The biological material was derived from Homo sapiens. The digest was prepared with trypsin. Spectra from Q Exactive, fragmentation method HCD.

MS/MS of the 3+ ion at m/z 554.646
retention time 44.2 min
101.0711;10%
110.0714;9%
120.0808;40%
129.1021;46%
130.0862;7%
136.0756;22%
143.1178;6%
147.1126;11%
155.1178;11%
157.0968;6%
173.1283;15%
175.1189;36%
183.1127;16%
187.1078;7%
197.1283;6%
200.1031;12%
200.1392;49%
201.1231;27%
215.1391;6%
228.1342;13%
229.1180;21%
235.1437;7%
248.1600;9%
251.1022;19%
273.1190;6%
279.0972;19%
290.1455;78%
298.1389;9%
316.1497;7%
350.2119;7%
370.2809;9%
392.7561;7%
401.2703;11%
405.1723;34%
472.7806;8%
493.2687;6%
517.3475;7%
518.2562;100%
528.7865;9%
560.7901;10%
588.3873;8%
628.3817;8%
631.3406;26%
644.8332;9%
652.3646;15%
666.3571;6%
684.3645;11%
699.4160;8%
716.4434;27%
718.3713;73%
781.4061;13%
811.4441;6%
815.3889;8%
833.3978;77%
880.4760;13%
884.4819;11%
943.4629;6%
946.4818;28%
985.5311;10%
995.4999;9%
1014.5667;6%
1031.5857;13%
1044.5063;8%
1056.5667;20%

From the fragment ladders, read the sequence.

The precursor sits at m/z 554.646 with charge 3+, so the neutral mass is 1660.916 Da.

y-ion series, C-terminus onward, starting at 19.018 (water plus a proton):
y1 175.1189: +156.1011 = R
y2 290.1455: +115.0266 = D
y3 405.1723: +115.0268 = D
y4 518.2562: +113.0839 = L/I
y5 631.3406: +113.0844 = L/I
y6 718.3713: +87.0307 = S
y7 833.3978: +115.0265 = D
y8 946.4818: +113.0840 = L/I
MH+ minus the last y ion: 715.44 = an open gap

For the b series, read from the N-terminus and start from a proton (1.007):
b ion 370.2809: +369.2736 = an open gap
b ion 517.3475: +147.0666 = F
b ion 588.3873: +71.0398 = A
b ion 716.4434: +128.0561 = Q
b ion 1031.5857: +315.1423 = an open gap

Reading, N- to C-terminus: <369.2736>FAQLDSLLDDR (unresolved stretches are given as masses). Mass does not tell L from I, so L stands for either.

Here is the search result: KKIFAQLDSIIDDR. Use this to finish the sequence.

369.2736 = KKI (calculated 369.274)
The whole peptide comes to 1660.915 Da, against 1660.916 measured.

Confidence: confident
Peak labels: y1 (175.1189); y2 (290.1455); y3 (405.1723); y4 (518.2562); y5 (631.3406); y6 (718.3713); y7 (833.3978); y8 (946.4818); b2^2 (129.1021); b3 (370.2809); b4 (517.3475); b5 (588.3873); b6 (716.4434); b8^2 (472.7806); b9 (1031.5857); y2-NH3 (273.1190); y7-H2O (815.3889); b6-NH3 (699.4160); b6-NH3^2 (350.2119); b9-NH3 (1014.5667); int(SI-CO) (173.1283); int(SI-H2O) (183.1127); int(AQ) (200.1031); int(SI) (201.1231); int(LD) (229.1180); int(LDS-H2O) (298.1389); int(LDS) (316.1497); Imm-Q (101.0711); Imm-F (120.0808)
Probably co-isolated: NLDYVATSIHEAVTK (3+), giving y1 (147.1126); b2 (228.1342); y2 (248.1600); y6 (684.3645); y8 (884.4819); y9 (985.5311); y10 (1056.5667)